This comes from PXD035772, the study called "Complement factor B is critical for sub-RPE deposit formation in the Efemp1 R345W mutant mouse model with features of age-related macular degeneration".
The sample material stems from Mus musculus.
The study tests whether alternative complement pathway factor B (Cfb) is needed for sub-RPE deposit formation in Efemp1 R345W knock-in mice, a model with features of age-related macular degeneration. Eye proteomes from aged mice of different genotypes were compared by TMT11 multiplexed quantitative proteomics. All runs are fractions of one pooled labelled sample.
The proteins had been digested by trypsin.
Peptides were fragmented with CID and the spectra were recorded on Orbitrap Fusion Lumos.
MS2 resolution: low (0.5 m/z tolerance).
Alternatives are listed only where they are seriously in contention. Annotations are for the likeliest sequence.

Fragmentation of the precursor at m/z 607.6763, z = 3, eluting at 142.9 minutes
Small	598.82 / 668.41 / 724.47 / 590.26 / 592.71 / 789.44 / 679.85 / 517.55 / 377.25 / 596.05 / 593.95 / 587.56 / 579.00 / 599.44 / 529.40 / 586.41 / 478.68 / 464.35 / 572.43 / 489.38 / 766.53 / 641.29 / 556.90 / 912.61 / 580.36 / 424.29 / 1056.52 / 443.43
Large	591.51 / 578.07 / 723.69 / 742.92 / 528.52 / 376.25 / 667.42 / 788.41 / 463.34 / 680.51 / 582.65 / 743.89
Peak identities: {"y(1)": 376.25, "y(1) isotope": 377.25, "y(6)-H2O^2+": 424.29, "b(6)^2+": 443.43, "y(2)": 463.34, "y(2) isotope": 464.35, "b(7)^2+": 478.68, "y(8)^2+": 517.55, "b(8)^2+": 528.52, "b(9)^2+": 578.07, "y(4)": 667.42, "y(4) isotope": 668.41, "b(11)^2+": 679.85, "b(12)^2+": 723.69, "y(5)": 766.53, "b(5)": 788.41, "b(5) isotope": 789.44}
Sequences that fit:
- (tmt)-DESQVPAVVGFSK(tmt) | 0.90
Precursor mass error: -0.8 ppm
Matched intensity: 51%
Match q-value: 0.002
From protein: Nidogen-1 (Nid1, P10493)
Taxon: Mus musculus
Neutral mass: 1820.007 Da
Order not fixed by the main ion series: D1-V5, G10-F11